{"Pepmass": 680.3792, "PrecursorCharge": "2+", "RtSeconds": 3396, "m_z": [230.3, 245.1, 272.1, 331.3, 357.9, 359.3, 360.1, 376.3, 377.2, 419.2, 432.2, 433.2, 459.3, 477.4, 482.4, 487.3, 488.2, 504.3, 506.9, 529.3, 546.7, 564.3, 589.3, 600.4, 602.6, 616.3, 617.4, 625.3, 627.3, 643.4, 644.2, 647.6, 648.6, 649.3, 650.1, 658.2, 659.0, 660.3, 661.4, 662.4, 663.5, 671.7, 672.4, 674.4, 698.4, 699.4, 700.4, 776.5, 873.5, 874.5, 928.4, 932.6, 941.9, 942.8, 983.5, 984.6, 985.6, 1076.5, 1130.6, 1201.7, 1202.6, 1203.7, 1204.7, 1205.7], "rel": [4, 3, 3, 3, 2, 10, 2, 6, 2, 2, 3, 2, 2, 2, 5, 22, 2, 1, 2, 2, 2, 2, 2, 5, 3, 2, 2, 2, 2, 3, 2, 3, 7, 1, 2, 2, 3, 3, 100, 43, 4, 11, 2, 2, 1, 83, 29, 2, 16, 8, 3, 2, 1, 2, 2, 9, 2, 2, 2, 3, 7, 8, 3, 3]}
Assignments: 376.3 -> y1 | 477.4 -> y2 | 564.3 -> y3 | 661.4 -> y4 | 873.5 -> y6 | 359.3 -> b1 | 487.3 -> b2 | 699.4 -> b4 | 984.6 -> b7 | 643.4 -> y4-H2O | 983.5 -> y7-H2O | 671.7 -> prec-H2O^2 | 360.1 -> b1 13C | 377.2 -> y1 13C | 488.2 -> b2 13C | 662.4 -> y4 13C | 700.4 -> b4 13C | 874.5 -> y6 13C | 985.6 -> b7 13C
Plausible peptides:
  [TMT6plex]-EQPDPSTK[TMT6plex] - 99%
Chemical formula: C53[13C]8H100N12[15N]2O20
Monoisotopic mass: 1358.7447 Da
Share of listed intensity explained: 75%
Cleavages seen: 6 of 7
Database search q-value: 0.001

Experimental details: Sample: Homo sapiens. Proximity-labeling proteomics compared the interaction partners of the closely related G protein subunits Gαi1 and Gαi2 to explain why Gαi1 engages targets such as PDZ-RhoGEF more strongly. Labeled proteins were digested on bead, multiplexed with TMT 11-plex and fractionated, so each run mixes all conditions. The digesting enzyme was trypsin. The instrument in this experiment was Orbitrap Fusion; ions were fragmented by CID. Expect fragment mass errors of up to 0.5 m/z.